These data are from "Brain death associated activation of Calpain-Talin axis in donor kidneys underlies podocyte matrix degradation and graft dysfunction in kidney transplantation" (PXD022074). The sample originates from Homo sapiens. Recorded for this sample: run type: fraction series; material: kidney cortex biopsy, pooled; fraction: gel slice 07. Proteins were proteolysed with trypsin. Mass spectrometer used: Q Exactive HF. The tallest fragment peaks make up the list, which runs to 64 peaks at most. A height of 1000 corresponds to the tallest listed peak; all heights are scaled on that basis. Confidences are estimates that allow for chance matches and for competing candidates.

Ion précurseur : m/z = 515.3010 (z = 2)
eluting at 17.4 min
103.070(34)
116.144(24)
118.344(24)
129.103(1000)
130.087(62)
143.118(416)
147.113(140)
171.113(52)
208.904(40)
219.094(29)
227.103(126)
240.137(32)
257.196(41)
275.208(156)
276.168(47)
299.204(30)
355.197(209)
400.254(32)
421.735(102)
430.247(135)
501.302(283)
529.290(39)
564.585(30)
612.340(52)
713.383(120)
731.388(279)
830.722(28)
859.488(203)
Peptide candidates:
* AVKTEPEKK (prob. 0.99)
Modified residues: none; Chemical formula: C45H80N12O15; Theoretical neutral mass: 1028.5866 Da; Precursor mass error: +0.8 ppm; Cleavages seen: 6 of 8; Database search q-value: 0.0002; Source protein: Calpastatin (CAST, P20810); Position in protein: 30-38; Organism: Homo sapiens
Matched peaks:
147.113: y1+ +K
275.208: y2+ +K
501.302: y4+ +PE
731.388: y6+ +TE
859.488: y7+ +K
430.247: y7++
171.113: b2+ +AV
299.204: b3+ +K
400.254: b4+ +T
529.290: b5+ +E
129.103: y1-H2O+
130.087: y1-NH3+
257.196: y2-H2O+
612.340: y5-H2O+
713.383: y6-H2O+
421.735: y7-NH3++
143.118: a2+
227.103: internal EP
355.197: internal PEK